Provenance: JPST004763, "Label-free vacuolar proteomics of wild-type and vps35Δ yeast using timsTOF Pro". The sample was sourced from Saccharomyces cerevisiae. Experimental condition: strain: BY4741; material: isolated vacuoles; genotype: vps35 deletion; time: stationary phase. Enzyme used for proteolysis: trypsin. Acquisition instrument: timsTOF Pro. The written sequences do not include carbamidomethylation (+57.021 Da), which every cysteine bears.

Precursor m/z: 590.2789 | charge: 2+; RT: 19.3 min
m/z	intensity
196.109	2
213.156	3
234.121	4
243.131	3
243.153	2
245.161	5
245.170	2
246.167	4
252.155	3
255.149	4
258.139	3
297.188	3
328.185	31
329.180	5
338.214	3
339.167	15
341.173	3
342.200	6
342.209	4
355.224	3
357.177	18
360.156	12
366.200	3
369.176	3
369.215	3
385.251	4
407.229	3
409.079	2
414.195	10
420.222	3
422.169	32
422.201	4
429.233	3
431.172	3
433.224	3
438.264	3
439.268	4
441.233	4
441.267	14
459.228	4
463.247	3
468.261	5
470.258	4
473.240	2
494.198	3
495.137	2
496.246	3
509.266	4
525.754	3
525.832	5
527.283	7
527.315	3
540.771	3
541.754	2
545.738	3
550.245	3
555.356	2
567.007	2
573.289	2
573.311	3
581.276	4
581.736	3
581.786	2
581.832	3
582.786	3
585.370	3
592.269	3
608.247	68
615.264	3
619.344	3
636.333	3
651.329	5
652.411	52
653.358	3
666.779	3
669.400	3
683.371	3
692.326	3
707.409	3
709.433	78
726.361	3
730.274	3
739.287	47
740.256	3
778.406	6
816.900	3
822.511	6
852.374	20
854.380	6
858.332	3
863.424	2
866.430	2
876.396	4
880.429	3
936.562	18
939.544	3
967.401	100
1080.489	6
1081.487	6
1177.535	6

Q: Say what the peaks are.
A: {"422.169": "y3", "608.247": "y4", "739.287": "y5", "852.374": "y6", "967.401": "y7", "1080.489": "y8", "213.156": "b2", "328.185": "b3", "441.267": "b4", "581.276": "parent-H2O^2", "342.200": "internal-IDL", "360.156": "internal-DLM", "473.240": "internal-IDLM", "1081.487": "y8 iso1"}

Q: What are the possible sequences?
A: VIDLMWCDK
P(correct): 99%

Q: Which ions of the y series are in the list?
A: y3, y4, y5, y6, y7 and y8.